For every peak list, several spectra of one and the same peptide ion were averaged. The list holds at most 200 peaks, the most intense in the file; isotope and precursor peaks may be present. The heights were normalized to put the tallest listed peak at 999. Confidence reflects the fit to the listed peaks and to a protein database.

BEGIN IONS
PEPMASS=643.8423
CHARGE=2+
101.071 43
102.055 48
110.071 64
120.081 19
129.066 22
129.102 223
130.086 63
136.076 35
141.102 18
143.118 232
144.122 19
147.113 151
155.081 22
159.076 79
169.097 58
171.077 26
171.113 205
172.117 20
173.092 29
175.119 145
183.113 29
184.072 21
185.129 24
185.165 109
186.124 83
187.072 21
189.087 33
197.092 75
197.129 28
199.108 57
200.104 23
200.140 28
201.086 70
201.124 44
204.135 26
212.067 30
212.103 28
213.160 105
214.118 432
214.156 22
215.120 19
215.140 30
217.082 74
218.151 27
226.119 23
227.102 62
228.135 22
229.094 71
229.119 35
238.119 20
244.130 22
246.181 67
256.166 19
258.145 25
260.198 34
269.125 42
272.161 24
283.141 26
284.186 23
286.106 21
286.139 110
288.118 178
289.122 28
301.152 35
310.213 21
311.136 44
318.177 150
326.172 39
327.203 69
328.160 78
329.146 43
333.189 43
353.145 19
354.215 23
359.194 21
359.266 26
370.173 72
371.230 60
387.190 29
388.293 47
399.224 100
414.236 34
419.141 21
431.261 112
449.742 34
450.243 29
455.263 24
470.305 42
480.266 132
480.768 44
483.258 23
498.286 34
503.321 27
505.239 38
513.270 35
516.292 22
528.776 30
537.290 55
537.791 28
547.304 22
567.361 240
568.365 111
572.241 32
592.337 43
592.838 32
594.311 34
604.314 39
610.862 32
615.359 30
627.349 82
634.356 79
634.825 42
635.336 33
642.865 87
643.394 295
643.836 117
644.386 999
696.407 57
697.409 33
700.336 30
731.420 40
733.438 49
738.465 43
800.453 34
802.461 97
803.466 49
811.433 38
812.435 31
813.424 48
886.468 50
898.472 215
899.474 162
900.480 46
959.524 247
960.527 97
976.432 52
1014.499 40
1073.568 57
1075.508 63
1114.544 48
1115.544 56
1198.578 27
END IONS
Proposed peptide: VNNPEVMDKLK
Confidence in the match: 99%
Runners-up: none
Elemental formula: C55H95N15O18S; Calculated mass: 1285.6700 Da; Intensity explained: 26%; Cleavages seen: 9 of 10; Protein match: Thiosulfate-binding protein (cysP, P16700); Protein positions: 287-297; Residues whose order the peaks leave open: P4-E5
Assigned peaks: 147.113 -> y1 | 260.198 -> y2 | 388.293 -> y3 | 503.321 -> y4 | 634.356 -> y5 | 733.438 -> y6 | 959.524 -> y8 | 480.266 -> y8++ | 1073.568 -> y9 | 537.290 -> y9++ | 594.311 -> y10++ | 214.118 -> b2 | 328.160 -> b3 | 129.102 -> y1-H2O | 130.086 -> y1-NH3 | 528.776 -> y9-NH3++ | 197.092 -> b2-NH3 | 311.136 -> b3-NH3 | 505.239 -> b9-H2O++ | 186.124 -> a2 | 635.336 -> parent-NH3++ | 643.836 -> parent++ | 326.172 -> internal PEV | 572.241 -> internal PEVMD | 700.336 -> internal PEVMDK | 102.055 -> Imm-E | 215.120 -> b2 isotope | 480.768 -> y8++ isotope | 537.791 -> y9++ isotope | 960.527 -> y8 isotope

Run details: The origin of the sample is Escherichia coli. These are HCD spectra.